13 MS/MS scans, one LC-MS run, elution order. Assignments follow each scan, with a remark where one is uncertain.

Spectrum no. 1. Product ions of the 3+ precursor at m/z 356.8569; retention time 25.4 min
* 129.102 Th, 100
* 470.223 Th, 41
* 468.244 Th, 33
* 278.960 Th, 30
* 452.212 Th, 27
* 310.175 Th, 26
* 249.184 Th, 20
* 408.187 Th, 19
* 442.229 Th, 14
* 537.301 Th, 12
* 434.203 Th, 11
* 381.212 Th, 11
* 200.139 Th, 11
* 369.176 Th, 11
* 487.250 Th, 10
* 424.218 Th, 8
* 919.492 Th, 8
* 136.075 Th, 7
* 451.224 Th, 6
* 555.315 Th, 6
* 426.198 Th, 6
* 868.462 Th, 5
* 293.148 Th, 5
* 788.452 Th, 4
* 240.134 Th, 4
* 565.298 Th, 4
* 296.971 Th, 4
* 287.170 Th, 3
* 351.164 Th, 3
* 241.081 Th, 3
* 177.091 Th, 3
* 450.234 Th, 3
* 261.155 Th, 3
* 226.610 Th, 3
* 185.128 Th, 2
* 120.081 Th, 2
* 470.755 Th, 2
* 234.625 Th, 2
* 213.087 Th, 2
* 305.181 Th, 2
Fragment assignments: 310.18 -> y2, 381.21 -> y3, 468.24 -> y4, 234.63 -> y4^2, 293.15 -> y2-17, 450.23 -> y4-18, 451.22 -> y4-17, 241.08 -> b2-18, 369.18 -> b3-18, 470.22 -> b4-18, 287.17 -> internal SAK, 136.08 -> Imm-Y
Best hit: EEKTISAKY
Estimated probability: 90%
Other candidates: nothing close
Bonds covered: 3 of 8 | From protein: Myosin-9 (MYH9, P35579)
Probably mixed in: EAFRKRMM, charge 3, m/z 356.85; its peaks: 565.30 -> y4, 788.45 -> b6, 868.46 -> y6, 919.49 -> b7

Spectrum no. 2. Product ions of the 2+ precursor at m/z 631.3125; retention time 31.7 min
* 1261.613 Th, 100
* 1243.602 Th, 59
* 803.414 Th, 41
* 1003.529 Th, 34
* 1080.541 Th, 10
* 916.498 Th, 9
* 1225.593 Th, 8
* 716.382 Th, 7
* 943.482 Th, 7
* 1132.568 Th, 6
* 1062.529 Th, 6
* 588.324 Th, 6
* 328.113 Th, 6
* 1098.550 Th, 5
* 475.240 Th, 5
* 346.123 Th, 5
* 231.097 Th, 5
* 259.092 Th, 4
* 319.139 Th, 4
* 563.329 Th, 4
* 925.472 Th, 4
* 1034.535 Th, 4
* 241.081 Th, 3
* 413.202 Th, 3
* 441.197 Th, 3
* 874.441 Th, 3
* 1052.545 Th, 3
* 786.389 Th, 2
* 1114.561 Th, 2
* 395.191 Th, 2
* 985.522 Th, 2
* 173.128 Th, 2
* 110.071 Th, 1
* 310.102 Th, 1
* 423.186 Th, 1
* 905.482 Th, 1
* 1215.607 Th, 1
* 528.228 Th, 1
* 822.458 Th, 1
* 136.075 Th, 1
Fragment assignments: 319.14 -> y2, 475.24 -> y3, 588.32 -> y4, 716.38 -> y5, 803.41 -> y6, 916.50 -> y7, 1003.53 -> y8, 1132.57 -> y9, 259.09 -> b2, 346.12 -> b3, 943.48 -> b8, 1080.54 -> b9, 786.39 -> y6-17, 985.52 -> y8-18, 1114.56 -> y9-18, 241.08 -> b2-18, 328.11 -> b3-18, 441.20 -> b4-18, 528.23 -> b5-18, 925.47 -> b8-18, 1062.53 -> b9-18, 231.10 -> a2, 1052.55 -> a9, 1261.61 -> p, 110.07 -> Imm-H, 136.08 -> Imm-Y
Best hit: EESISQLRHY
Estimated probability: 99%
Other candidates: nothing close
Bonds covered: 9 of 9 | From protein: MICOS complex subunit MIC26 (APOO, Q9BUR5)

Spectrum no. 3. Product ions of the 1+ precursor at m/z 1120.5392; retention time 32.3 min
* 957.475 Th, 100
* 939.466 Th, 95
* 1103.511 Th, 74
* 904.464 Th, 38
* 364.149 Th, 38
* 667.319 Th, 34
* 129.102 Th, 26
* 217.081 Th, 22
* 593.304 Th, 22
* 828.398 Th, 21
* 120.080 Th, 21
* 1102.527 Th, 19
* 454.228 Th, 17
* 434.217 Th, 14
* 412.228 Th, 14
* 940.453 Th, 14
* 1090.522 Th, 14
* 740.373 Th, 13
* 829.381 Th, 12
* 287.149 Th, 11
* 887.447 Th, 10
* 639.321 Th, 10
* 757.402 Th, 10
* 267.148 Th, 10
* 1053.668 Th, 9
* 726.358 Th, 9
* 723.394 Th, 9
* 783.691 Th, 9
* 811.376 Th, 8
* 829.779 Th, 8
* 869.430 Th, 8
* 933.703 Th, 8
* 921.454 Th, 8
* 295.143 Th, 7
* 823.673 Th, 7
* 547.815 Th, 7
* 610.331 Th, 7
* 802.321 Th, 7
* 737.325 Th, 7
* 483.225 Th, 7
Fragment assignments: 454.23 -> y4, 610.33 -> y5, 757.40 -> y6, 904.46 -> y7, 217.08 -> b2, 364.15 -> b3, 667.32 -> b5, 811.38 -> b7, 939.47 -> b8, 593.30 -> y5-17, 740.37 -> y6-17, 887.45 -> y7-17, 737.33 -> b6-17, 921.45 -> b8-18, 639.32 -> a5, 1102.53 -> p-18, 1103.51 -> p-17, 267.15 -> internal FF-28, 295.14 -> internal FF, 120.08 -> Imm-F
Best hit: SEFFRSGKY
Estimated probability: 99%
Other candidates: nothing close
Bonds covered: 6 of 8 | From protein: Alpha-enolase (ENO1, P06733)

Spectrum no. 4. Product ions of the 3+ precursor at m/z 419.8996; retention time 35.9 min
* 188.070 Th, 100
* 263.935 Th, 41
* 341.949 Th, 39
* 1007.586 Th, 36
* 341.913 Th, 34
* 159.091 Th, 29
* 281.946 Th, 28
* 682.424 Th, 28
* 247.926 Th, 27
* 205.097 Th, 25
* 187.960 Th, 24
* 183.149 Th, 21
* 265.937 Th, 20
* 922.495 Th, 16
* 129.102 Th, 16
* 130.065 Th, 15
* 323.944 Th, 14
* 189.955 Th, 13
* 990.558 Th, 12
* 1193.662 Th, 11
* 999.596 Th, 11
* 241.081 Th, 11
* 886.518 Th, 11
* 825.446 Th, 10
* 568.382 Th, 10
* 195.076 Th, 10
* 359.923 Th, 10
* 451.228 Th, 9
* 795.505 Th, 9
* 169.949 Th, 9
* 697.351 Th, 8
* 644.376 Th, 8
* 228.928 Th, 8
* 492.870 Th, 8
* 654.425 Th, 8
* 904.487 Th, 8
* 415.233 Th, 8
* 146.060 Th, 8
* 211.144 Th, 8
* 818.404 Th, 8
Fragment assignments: 205.10 -> y1, 415.23 -> y3, 644.38 -> y5, 886.52 -> y7, 999.60 -> y8, 241.08 -> b2-18, 697.35 -> b6-18, 825.45 -> b7-18, 922.50 -> b8-18, 159.09 -> Imm-W
Best hit: EELNKTKPIW
Estimated probability: 99%
Other candidates: nothing close
Bonds covered: 5 of 9

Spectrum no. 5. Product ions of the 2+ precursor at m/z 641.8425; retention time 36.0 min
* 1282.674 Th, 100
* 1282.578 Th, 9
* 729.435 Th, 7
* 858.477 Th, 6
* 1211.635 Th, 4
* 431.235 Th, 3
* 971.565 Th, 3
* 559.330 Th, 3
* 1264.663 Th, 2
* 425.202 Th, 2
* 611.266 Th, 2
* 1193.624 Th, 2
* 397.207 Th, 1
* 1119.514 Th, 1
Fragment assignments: 431.24 -> y4, 559.33 -> y5, 729.44 -> y7, 858.48 -> y8, 971.57 -> y9, 425.20 -> b4, 611.27 -> b6, 1193.62 -> b11, 397.21 -> a4, 1282.67 -> p
Best hit: (pyro)-QAEIEGLKGQRA
Estimated probability: 99%
Other candidates: nothing close
Bonds covered: 7 of 11 | From protein: Keratin, type II cytoskeletal 8 (KRT8, P05787)

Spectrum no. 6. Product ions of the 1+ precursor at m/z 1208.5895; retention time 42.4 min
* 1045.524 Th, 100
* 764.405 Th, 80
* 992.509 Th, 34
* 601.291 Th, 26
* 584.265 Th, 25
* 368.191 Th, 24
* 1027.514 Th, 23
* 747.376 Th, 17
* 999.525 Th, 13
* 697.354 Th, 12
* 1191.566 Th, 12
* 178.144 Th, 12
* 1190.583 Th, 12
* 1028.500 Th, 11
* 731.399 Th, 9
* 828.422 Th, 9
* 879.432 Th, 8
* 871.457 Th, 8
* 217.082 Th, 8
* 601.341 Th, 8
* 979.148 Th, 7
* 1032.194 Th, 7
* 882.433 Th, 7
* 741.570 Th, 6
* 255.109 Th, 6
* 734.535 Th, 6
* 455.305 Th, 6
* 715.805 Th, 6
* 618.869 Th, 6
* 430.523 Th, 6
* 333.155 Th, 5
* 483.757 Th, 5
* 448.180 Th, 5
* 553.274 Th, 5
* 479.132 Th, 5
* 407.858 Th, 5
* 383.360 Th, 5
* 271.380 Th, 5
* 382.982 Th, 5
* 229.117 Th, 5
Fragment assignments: 764.41 -> y6, 879.43 -> y7, 992.51 -> y8, 217.08 -> b2, 601.29 -> b5, 828.42 -> b7, 1027.51 -> b9, 747.38 -> y6-17, 584.27 -> b5-17, 697.35 -> b6-17, 882.43 -> b8-17, 999.53 -> a9, 1190.58 -> p-18, 1191.57 -> p-17, 229.12 -> internal LD
Best hit: SELDRINAQY
Estimated probability: 99%
Other candidates: nothing close
Bonds covered: 6 of 9 | From protein: HAUS augmin-like complex subunit 4 (HAUS4, Q9H6D7)

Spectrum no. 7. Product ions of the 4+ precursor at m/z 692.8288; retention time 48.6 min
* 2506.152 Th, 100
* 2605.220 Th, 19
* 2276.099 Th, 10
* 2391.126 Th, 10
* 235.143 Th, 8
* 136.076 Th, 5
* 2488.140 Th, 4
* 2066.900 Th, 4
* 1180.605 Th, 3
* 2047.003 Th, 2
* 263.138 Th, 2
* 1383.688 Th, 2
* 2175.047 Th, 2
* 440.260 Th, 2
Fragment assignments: 440.26 -> y4, 1180.61 -> y11, 2047.00 -> y18, 2175.05 -> y19, 2276.10 -> y20, 2391.13 -> y21, 2506.15 -> y22, 2605.22 -> y23, 263.14 -> b2, 2488.14 -> y22-18, 235.14 -> a2, 136.08 -> Imm-Y
Best hit: YVDDTQFVRFDSDAASPREEPRAP
Estimated probability: 90%
Other candidates: nothing close
Bonds covered: 8 of 23 | From protein: HLA class I histocompatibility antigen, B alpha chain (HLA-B, P01889)

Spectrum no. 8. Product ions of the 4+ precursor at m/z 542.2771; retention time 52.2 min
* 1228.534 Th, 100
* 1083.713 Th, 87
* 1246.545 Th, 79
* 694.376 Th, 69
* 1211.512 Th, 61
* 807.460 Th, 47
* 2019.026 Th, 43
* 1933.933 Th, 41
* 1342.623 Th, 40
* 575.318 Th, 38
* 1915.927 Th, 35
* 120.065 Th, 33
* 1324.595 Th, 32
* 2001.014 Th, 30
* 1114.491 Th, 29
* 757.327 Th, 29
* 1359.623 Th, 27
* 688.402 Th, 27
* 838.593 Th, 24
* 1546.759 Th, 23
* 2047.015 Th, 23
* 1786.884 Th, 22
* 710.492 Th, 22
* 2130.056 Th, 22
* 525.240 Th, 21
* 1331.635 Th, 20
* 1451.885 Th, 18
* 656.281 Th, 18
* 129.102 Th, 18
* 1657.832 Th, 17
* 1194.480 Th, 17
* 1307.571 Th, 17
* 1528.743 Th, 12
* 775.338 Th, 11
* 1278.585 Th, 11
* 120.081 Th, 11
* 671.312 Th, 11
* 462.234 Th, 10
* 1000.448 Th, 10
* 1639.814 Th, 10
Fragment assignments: 120.07 -> y1, 694.38 -> y6, 807.46 -> y7, 775.34 -> b7, 1246.55 -> b11, 1359.62 -> b12, 1657.83 -> b15, 1933.93 -> b17, 2047.02 -> b18, 2019.03 -> y18-18, 525.24 -> b5-18, 656.28 -> b6-18, 757.33 -> b7-18, 1000.45 -> b9-18, 1114.49 -> b10-18, 1228.53 -> b11-18, 671.31 -> b12-18^2, 1639.81 -> b15-18, 1786.88 -> b16-18, 1915.93 -> b17-18, 1331.64 -> a12, 462.23 -> internal GKFE, 120.08 -> Imm-F
Best hit: EGERAMTKDNNLLGKFELT
Estimated probability: 90%
Other candidates: nothing close
Bonds covered: 7 of 18 | From protein: Heat shock cognate 71 kDa protein (HSPA8, P11142)

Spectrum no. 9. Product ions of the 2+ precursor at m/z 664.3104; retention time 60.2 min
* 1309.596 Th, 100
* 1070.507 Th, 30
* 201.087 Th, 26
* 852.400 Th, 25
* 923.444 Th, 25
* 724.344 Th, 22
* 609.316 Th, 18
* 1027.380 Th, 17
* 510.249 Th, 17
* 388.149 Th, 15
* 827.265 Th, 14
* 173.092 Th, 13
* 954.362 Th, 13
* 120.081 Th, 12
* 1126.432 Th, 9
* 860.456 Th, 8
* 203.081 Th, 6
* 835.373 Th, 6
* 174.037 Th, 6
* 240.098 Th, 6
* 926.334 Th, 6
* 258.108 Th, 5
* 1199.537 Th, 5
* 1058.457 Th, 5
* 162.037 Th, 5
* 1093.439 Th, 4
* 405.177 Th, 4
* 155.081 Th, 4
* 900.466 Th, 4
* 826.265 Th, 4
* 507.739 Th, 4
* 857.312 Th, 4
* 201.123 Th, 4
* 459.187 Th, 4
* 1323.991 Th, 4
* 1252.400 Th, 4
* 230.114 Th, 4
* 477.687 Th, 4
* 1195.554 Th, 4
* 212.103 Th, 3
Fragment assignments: 510.25 -> y4, 609.32 -> y5, 724.34 -> y6, 852.40 -> y7, 923.44 -> y8, 1070.51 -> y9, 1199.54 -> y10, 258.11 -> b2, 405.18 -> b3, 835.37 -> y7-17, 240.10 -> b2-18, 388.15 -> b3-17, 459.19 -> b4-17, 507.74 -> b9-17^2, 230.11 -> a2, 120.08 -> Imm-F
Best hit: QEFAQDVGRMF
Estimated probability: 99%
Other candidates: nothing close
Bonds covered: 7 of 10 | From protein: Transcription intermediary factor 1-beta (TRIM28, Q13263)

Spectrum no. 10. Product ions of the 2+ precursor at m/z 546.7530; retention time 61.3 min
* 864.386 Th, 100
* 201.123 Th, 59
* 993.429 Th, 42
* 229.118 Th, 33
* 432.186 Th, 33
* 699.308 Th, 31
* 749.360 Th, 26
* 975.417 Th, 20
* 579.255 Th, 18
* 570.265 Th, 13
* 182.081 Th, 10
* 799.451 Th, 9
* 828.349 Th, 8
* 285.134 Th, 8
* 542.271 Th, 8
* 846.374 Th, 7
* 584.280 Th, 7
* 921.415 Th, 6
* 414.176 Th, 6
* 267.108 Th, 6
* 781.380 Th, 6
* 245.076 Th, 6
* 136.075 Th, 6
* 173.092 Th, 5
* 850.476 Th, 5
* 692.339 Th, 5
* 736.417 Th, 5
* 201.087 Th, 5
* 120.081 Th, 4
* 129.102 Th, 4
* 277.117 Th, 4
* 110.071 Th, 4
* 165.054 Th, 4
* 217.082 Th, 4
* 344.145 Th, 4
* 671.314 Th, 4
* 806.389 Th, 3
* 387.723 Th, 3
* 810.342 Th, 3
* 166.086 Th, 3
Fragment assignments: 166.09 -> y1, 432.19 -> y3, 579.26 -> y4, 692.34 -> y5, 749.36 -> y6, 864.39 -> y7, 993.43 -> y8, 229.12 -> b2, 344.15 -> b3, 277.12 -> y2-18, 414.18 -> y3-18, 846.37 -> y7-18, 975.42 -> y8-18, 201.12 -> a2, 217.08 -> internal ED-28, 245.08 -> internal ED, 267.11 -> internal HE, 285.13 -> internal FH, 110.07 -> Imm-H, 120.08 -> Imm-F
Best hit: VEDGLFHEF
Estimated probability: 99%
Other candidates: nothing close
Bonds covered: 7 of 8 | From protein: RNA-binding protein 15 (RBM15, Q96T37)

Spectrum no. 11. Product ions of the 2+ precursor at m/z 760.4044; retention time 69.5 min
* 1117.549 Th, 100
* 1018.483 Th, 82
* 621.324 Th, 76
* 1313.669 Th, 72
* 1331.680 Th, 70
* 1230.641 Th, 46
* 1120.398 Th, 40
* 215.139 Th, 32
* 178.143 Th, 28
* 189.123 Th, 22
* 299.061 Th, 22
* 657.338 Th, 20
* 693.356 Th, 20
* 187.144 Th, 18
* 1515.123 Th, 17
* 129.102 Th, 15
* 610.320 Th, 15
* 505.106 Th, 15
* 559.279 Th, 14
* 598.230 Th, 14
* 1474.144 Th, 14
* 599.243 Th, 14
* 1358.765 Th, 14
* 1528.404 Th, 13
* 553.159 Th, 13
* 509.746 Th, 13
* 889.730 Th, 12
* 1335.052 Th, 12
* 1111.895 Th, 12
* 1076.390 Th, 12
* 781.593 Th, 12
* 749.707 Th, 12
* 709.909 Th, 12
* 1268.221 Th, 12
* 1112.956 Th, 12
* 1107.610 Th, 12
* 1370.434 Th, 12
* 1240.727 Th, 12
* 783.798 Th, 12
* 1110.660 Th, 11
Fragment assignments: 189.12 -> y2, 621.32 -> b5, 1018.48 -> b9, 509.75 -> b9^2, 1117.55 -> b10, 559.28 -> b10^2, 1230.64 -> b11, 1331.68 -> b12, 1313.67 -> b12-18, 657.34 -> b12-18^2, 187.14 -> internal IT-28, 215.14 -> internal IT, 610.32 -> internal PDGQVI
Best hit: KSYELPDGQVITIG
Estimated probability: 90%
Other candidates: nothing close
Bonds covered: 5 of 13

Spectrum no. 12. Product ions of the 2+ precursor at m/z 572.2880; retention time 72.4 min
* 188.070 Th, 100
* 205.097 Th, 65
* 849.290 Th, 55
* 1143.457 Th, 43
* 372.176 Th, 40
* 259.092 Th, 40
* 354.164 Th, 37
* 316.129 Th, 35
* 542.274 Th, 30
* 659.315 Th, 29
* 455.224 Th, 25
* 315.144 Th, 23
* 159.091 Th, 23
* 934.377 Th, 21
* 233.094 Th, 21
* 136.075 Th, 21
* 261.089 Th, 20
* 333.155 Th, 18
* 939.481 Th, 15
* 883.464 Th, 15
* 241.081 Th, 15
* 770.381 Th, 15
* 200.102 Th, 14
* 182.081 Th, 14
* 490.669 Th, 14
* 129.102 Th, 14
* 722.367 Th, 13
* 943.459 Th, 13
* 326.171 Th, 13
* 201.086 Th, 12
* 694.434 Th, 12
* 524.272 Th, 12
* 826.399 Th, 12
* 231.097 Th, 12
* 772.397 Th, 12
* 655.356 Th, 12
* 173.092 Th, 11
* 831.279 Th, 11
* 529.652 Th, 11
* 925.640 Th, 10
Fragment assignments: 205.10 -> y1, 333.16 -> y2, 659.32 -> y6, 772.40 -> y7, 259.09 -> b2, 372.18 -> b3, 939.48 -> b9, 315.14 -> y2-18, 316.13 -> y2-17, 241.08 -> b2-18, 354.16 -> b3-18, 524.27 -> b5-18, 722.37 -> b7-18, 231.10 -> a2, 173.09 -> internal TA, 200.10 -> internal AQ, 159.09 -> Imm-W
Best hit: EELLGPTAQW
Estimated probability: 99%
Other candidates: nothing close
Bonds covered: 5 of 9 | From protein: Lymphocyte-specific protein 1 (LSP1, P33241)

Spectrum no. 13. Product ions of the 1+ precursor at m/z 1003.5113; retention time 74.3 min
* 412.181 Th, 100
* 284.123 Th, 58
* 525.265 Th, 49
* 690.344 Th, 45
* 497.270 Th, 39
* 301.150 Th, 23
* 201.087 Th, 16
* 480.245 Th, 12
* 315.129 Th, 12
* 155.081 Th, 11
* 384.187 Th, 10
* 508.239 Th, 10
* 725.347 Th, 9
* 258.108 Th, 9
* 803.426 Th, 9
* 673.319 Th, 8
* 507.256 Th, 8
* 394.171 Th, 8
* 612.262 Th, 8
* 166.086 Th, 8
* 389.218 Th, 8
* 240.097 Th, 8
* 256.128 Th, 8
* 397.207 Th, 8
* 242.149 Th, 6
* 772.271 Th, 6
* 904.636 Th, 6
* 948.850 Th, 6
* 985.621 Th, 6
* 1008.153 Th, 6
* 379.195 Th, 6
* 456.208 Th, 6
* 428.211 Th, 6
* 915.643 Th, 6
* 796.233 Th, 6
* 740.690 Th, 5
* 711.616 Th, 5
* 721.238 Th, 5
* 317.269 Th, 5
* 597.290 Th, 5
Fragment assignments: 166.09 -> y1, 803.43 -> y7, 201.09 -> b2, 315.13 -> b3, 412.18 -> b4, 525.27 -> b5, 394.17 -> b4-18, 507.26 -> b5-18, 508.24 -> b5-17, 384.19 -> a4, 497.27 -> a5
Best hit: EANPLLEAF
Estimated probability: 50%
Other candidates: EANPILEAF (50%)
The sequence fits with Ile and with Leu.

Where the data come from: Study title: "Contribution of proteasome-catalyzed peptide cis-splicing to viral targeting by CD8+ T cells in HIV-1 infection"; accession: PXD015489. Organism of origin: Homo sapiens. Experimental condition: strain: C8166; material: T cell line cells; treatment: HIV-1 IIIB infection; extract: HLA class I-bound peptides (W6/32 immunoprecipitation). A protease was not used on the sample before the peptides were measured. Instrument used: Orbitrap Fusion Lumos.